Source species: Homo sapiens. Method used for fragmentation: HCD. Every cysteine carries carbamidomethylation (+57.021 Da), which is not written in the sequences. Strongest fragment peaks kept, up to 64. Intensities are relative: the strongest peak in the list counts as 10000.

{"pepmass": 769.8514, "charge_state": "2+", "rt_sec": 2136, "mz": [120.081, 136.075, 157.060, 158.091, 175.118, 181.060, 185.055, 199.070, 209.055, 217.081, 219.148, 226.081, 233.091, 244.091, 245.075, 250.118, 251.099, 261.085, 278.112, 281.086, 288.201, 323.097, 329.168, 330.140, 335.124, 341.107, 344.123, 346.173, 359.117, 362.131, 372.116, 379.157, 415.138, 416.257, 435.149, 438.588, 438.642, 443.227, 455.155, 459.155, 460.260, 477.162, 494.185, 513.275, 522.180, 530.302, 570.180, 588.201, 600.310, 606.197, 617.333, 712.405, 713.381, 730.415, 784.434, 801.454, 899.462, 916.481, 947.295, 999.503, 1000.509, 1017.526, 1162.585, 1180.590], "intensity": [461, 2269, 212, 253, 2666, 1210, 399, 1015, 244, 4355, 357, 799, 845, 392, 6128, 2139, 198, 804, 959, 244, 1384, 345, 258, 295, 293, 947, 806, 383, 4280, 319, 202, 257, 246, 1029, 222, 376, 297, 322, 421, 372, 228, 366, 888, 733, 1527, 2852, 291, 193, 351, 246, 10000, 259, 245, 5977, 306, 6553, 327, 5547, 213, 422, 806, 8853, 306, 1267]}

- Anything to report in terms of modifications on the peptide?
  The answer is no.

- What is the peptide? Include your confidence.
  DENYTDALSNQLR [very strong]

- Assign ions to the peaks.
  136.075 [imm Y], 158.091 [y1-NH3], 175.118 [y1], 217.081 [a2], 226.081 [EN-H2O internal], 244.091 [EN internal], 245.075 [b2], 250.118 [NY-CO internal], 278.112 [NY internal], 288.201 [y2], 330.140 [SNQ internal], 341.107 [b3-H2O], 359.117 [b3], 379.157 [NYT internal], 416.257 [y3], 494.185 [a4], 513.275 [y4-NH3], 522.180 [b4], 530.302 [y4], 600.310 [y5-NH3], 606.197 [b5-NH3], 617.333 [y5], 712.405 [y6-H2O], 730.415 [y6], 784.434 [y7-NH3], 801.454 [y7], 916.481 [y8], 1000.509 [y9-NH3], 1017.526 [y9], 1162.585 [y10-H2O], 1180.590 [y10]

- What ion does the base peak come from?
  Identity of m/z 617.333: y5 - the last 5 residues (SNQLR), charge 1+.

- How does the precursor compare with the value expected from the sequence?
  m/z calculated: 769.8577. Resulting error: -8.2 ppm.

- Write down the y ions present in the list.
  y1, y2, y3, y4, y5, y6, y7, y8, y9 and y10.

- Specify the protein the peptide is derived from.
  RIB43A-like with coiled-coils protein 1 (RIBC1, Q8N443), residues 177 to 189.